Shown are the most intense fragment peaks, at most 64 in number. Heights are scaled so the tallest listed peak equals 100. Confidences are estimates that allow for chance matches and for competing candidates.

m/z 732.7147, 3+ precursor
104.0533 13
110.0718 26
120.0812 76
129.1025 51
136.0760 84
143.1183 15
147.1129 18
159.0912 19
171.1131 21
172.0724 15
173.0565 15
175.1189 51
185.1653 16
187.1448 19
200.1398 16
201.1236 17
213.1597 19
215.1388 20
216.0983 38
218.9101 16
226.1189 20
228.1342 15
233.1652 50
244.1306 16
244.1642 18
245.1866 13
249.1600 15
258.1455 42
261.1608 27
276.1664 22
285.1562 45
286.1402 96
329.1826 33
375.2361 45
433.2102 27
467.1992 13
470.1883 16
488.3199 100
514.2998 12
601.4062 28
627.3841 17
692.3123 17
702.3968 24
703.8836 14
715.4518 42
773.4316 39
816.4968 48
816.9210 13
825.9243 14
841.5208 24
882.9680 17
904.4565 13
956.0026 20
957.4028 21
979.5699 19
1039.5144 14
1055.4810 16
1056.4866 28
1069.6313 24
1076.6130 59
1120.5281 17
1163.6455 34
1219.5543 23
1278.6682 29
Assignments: 175.1189 y1 +R, 276.1664 y2 +T, 375.2361 y3 +V, 488.3199 y4 +I, 601.4062 y5 +I, 715.4518 y6 +N, 816.4968 y7 +T, 979.5699 y8 +Y, 1076.6130 y9 +P, 1163.6455 y10 +S, 1278.6682 y11 +D, 703.8836 y12++ +K, 825.9243 y14++ +ED, 956.0026 y16++ +FI, 173.0565 b2 +DG, 286.1402 b3 +I, 433.2102 b4 +F, 1120.5281 b10, 816.9210 y14-H2O++, 258.1455 a3, 143.1183 GI-CO internal, 171.1131 GI internal, 185.1653 IV-CO internal, 200.1398 NI-CO internal, 201.1236 VT internal, 213.1597 IV internal, 216.0983 TN internal, 228.1342 NI internal, 233.1652 IF-CO internal, 244.1306 DK internal, 261.1608 IF internal, 329.1826 TNI internal, 120.0812 imm(F), 136.0760 imm(Y)
Top hit: DGIFIEDKDSPYTNIIVTR
Conf.: confident
Modified residues: none
Molecular formula: C98H154N24O33
Theoretical neutral mass: 2195.1110 Da
Explained intensity: 65%
Bonds covered: 16 of 18
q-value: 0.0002
Observed mass: 2195.122 Da
Order not shown by the fragments: D1-G2, E6-D7

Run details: Protein cleavage by trypsin. Measured on Q Exactive.